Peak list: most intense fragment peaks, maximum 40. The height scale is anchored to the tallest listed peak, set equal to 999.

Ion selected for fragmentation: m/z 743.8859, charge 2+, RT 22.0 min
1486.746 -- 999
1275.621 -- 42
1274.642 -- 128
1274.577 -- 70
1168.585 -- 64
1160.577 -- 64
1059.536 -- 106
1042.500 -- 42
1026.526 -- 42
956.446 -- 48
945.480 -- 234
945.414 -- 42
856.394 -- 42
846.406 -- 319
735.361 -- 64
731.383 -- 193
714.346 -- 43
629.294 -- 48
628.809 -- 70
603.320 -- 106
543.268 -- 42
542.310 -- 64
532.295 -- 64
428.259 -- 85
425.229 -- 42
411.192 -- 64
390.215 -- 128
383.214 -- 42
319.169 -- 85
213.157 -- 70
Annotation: b2 213.157, y3 319.169, y4 390.215, b4 428.259, y7 603.320, y13-H2O 2+ 628.809, y13-NH3 2+ 629.294, y8-NH3 714.346, y8 731.383, precursor-NH3 2+ 735.361, y9 846.406, y10 945.480, b10 1026.526, y11-NH3 1042.500, y11 1059.536, y12 1160.577, b12 1168.585
Assignment: LVNTNVDQAAAASGR [very strong]
Modifications: none
Calculated mass: 1485.7536 Da
Bonds covered: 10 of 14
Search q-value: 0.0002
Species: Escherichia coli
Precursor neutral mass: 1485.757 Da
Order taken from the database: L1-V2, S13-R15

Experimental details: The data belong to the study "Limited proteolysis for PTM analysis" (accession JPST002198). The proteins had been digested by trypsin. Which instrument? TripleTOF 5600.